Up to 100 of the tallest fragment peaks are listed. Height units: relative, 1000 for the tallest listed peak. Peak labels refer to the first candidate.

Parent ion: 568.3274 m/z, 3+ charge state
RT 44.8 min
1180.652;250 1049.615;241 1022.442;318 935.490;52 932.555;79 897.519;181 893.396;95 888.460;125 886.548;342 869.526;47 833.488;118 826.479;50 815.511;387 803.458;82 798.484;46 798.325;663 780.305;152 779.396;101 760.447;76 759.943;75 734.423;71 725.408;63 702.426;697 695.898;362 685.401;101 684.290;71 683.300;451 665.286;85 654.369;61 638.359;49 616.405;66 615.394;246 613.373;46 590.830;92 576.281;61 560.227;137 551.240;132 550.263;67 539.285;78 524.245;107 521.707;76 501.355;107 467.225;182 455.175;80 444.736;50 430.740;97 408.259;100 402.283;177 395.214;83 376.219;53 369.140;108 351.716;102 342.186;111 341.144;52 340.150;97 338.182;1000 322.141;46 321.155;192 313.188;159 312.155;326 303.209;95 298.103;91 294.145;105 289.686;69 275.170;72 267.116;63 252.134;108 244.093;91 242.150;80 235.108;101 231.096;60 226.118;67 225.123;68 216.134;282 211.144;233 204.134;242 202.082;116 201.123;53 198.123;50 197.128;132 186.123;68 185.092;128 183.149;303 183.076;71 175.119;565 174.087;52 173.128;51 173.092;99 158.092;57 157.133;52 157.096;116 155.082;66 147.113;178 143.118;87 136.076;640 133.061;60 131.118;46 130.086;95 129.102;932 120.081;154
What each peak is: 175.12 = y1 +R; 402.28 = y3 +VK; 501.36 = y4 +V; 615.39 = y5 +N; 702.43 = y6 +S; 351.72 = y6++; 815.51 = y7 +L; 408.26 = y7++; 886.55 = y8 +A; 1049.62 = y9 +Y; 1180.65 = y10 +M; 590.83 = y10++; 695.90 = y12++ +PI; 759.94 = y13++ +K; 803.46 = y14++ +S; 185.09 = b2 +PS; 313.19 = b3 +K; 157.10 = b3++; 654.37 = b6 +PIM; 888.46 = b8 +YA; 444.74 = b8++; 158.09 = y1-NH3; 685.40 = y6-NH3; 798.48 = y7-NH3; 869.53 = y8-NH3; 342.19 = int(PIM); 576.28 = int(PIMYA); 136.08 = Imm-Y; 760.45 = y13++ isotope
Proposed peptide: PSKPIMYALSNVVKR, probable, 90%
PTMs: none
Chemical formula: C77H131N21O20S
Mass error: +0.2 ppm
Matched intensity: 36%
Measured neutral mass: 1701.960 Da

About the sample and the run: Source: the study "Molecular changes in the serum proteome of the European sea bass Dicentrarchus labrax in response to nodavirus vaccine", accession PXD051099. The sample derives from Dicentrarchus labrax. Conditions of this sample: material: blood serum. The digest was prepared with trypsin. Instrument: Orbitrap Exploris 480.